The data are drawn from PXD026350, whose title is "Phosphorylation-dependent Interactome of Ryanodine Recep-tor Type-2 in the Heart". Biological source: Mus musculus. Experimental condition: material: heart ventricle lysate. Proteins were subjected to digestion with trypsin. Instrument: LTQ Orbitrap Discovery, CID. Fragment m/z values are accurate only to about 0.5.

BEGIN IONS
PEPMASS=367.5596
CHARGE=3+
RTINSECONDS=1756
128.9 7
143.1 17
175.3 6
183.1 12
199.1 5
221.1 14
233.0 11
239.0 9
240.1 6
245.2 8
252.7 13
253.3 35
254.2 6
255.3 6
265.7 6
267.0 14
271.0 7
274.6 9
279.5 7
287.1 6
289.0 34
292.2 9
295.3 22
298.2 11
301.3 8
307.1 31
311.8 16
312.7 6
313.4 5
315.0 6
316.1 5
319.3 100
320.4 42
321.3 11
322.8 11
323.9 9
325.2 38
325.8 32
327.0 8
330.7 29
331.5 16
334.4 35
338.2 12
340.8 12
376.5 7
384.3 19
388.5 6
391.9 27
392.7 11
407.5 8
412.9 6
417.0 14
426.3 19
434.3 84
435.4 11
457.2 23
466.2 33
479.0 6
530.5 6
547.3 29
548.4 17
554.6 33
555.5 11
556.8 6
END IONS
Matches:
#1 [Carbamidomethyl]-IRVKLDGSR	moderate
Observed mass: 1099.657 Da
Assigned peaks: 175.3 (y1), 319.3 (y3), 434.3 (y4), 547.3 (y5), 338.2 (y6(2+)), 466.2 (y8(2+)), 426.3 (b3), 554.6 (b4), 334.4 (b5(2+)), 391.9 (b6(2+)), 245.2 (y2-NH3), 301.3 (y3-H2O), 143.1 (a1), 435.4 (y4 isotope), 555.5 (b4 isotope)